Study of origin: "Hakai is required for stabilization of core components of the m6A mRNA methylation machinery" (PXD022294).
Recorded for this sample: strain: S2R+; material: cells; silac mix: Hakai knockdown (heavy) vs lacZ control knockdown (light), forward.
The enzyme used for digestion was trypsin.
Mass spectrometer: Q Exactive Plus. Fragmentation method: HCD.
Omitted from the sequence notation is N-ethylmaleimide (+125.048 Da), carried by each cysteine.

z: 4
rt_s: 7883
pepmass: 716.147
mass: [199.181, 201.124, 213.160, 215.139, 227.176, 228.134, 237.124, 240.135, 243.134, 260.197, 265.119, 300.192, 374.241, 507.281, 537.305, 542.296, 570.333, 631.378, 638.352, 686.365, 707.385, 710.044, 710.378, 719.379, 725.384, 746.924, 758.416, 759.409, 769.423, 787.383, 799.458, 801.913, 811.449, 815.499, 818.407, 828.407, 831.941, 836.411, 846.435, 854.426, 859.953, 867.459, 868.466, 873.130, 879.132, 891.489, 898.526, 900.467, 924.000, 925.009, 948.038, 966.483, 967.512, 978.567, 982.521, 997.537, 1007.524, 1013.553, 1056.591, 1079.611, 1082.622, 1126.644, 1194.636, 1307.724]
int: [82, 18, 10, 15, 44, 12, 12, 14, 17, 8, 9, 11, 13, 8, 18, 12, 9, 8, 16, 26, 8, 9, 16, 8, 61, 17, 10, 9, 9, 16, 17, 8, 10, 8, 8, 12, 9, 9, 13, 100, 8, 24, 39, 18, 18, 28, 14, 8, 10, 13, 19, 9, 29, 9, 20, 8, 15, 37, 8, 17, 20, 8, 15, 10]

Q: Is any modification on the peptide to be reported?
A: Negative.

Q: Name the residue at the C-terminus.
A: That is lysine (K).

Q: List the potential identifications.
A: LIESKDIVDLNEGKINLLESTYNLK [99%]

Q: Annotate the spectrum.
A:
- a2, 199.181
- IV internal, 213.160
- IE-CO internal, 215.139
- b2, 227.176
- LN internal, 228.134
- TY-CO internal, 237.124
- IE internal, 243.134
- y2, 260.197
- TY internal, 265.119
- y3, 374.241
- b9++, 507.281
- y4, 537.305
- y5, 638.352
- y6, 725.384
- y13++, 746.924
- b7, 799.458
- y14++, 811.449
- y7-H2O, 836.411
- y7, 854.426
- y15-NH3++, 859.953
- y15++, 868.466
- y23+++, 879.132
- b16++, 891.489
- b8, 898.526
- y16++, 925.009
- b17++, 948.038
- y8, 967.512
- y17++, 982.521
- b9, 1013.553
- b10, 1126.644
- y10, 1194.636
- y11, 1307.724